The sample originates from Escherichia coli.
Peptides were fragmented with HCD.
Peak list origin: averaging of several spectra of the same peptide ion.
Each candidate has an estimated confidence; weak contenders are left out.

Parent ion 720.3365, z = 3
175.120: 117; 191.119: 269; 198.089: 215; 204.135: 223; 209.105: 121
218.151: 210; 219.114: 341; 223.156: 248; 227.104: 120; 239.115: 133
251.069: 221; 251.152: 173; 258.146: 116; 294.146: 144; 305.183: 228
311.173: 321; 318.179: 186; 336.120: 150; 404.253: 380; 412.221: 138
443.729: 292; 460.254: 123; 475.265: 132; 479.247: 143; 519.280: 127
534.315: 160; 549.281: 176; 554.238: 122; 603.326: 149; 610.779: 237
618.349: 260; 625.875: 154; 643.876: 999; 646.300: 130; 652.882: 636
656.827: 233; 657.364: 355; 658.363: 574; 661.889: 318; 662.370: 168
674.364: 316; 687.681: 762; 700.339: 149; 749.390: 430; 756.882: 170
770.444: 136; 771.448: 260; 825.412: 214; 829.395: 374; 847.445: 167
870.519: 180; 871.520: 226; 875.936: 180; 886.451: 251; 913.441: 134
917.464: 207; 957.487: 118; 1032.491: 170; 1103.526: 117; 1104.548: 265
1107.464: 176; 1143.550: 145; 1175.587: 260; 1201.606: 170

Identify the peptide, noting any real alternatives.
S[Phospho]QLTHINAAGEAHMVDVSAK
P(correct): 99%

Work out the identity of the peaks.
y2 +AK (218.151) | y3 +S (305.183) | y4 +V (404.253) | y5 +D (519.280) | y6 +V (618.349) | y7 +M (749.390) | y8 +H (886.451) | y8^2 (443.729) | y9 +A (957.487) | y9^2 (479.247) | y11 +GE (1143.550) | y14^2 +NAA (700.339) | y15^2 +I (756.882) | y16^2 +H (825.412) | y17^2 +T (875.936) | b2-H3PO4 (198.089) | b3-H3PO4 (311.173) | b4-H3PO4 (412.221) | b5-H3PO4 (549.281) | b6-H3PO4 (662.370) | b8-H3PO4 (847.445) | b11-H3PO4 (1104.548) | b12-H3PO4 (1175.587) | b13-H3PO4^2 (656.827) | b16-H3PO4^2 (829.395) | precursor-H3PO4^3 (687.681) | internal AH (209.105) | internal HI-CO (223.156) | internal TH (239.115) | internal HI (251.152) | internal VSA (258.146)